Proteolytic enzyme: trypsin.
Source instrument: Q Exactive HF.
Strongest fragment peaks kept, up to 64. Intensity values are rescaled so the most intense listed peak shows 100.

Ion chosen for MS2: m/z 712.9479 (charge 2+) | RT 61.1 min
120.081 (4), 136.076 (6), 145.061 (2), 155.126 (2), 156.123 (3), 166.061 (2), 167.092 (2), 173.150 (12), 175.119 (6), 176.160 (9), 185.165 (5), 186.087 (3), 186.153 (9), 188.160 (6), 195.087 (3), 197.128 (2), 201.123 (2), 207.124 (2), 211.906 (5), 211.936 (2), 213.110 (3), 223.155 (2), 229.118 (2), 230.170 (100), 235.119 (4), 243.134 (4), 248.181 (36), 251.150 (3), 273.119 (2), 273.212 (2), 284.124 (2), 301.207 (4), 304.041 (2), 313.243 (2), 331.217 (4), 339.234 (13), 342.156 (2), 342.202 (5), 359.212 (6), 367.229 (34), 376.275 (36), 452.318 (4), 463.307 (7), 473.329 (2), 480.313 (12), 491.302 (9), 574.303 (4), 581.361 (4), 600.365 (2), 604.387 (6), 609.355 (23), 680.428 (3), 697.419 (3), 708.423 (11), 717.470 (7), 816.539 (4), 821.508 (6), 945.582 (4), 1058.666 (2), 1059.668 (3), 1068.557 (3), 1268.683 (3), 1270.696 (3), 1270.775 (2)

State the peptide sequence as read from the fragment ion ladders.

Precursor m/z 712.9479, charge 2+, neutral mass 1423.881 Da.

Reading the y ions from the C-terminus, with water plus a proton (19.018) as the start:
y1 376.275: +357.257 = K(+229.16)
y2 491.302: +115.027 = D
y3 604.387: +113.085 = L/I
y4 717.470: +113.083 = L/I
y5 816.539: +99.069 = V
y6 945.582: +129.043 = E
y7 1058.666: +113.084 = L/I
The gap from the last y ion to the whole peptide (MH+) is 366.22, which corresponds to H with the terminal +229.16

b series, read from the N-terminus, starting from a proton (1.007):
b1 367.229: +366.222 = H with the terminal +229.16
b2 480.313: +113.084 = L/I
b3 609.355: +129.042 = E
b4 708.423: +99.068 = V
b5 821.508: +113.085 = L/I
Difference between MH+ less water and the last b ion: 585.37 = a gap that this step does not resolve

matched_peptide = [+229.1629]-HIEVLIDK[+229.1629]; calculated_mass = 1423.880 Da. The ladders do not distinguish L from I.

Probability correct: 99%
What each peak is: 230.170 -> whole tag | 376.275 -> y1 | 367.229 -> b1 | 609.355 -> b3 | 339.234 -> a1 | 480.313 -> b2 | 708.423 -> b4 | 491.302 -> y2 | 717.470 -> y4 | 604.387 -> y3 | 821.508 -> b5 | 342.202 -> IEV internal | 945.582 -> y6 | 816.539 -> y5 | 452.318 -> a2 | 581.361 -> a3 | 680.428 -> a4 | 1058.666 -> y7